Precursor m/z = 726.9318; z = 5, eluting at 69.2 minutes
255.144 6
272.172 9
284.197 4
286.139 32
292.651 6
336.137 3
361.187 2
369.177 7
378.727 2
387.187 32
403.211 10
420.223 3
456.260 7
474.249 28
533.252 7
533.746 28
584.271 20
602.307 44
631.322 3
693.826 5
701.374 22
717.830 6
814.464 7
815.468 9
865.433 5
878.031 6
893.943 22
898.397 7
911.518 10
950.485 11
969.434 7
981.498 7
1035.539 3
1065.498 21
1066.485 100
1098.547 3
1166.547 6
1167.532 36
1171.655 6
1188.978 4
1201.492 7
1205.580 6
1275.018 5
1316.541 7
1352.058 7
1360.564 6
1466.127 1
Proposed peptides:
- SGFWYLCRTQGVDGDHCM(ox)TSDTATAPLVQAMPR: possible
Neutral mass: 3629.623 Da
Annotated peaks:
272.172 → y2 +PR
403.211 → y3 +M
474.249 → y4 +A
602.307 → y5 +Q
701.374 → y6 +V
814.464 → y7 +L
911.518 → y8 +P
456.260 → y8²⁺
1360.564 → b25²⁺
255.144 → y2-NH3
1316.541 → b24-NH3²⁺
1352.058 → b25-NH3²⁺

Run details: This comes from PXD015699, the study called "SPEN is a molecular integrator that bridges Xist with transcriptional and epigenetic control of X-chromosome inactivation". Biological source: Mus musculus. The proteins were cleaved with trypsin. The measurements used Q Exactive HF-X as the mass spectrometer and HCD for fragmentation.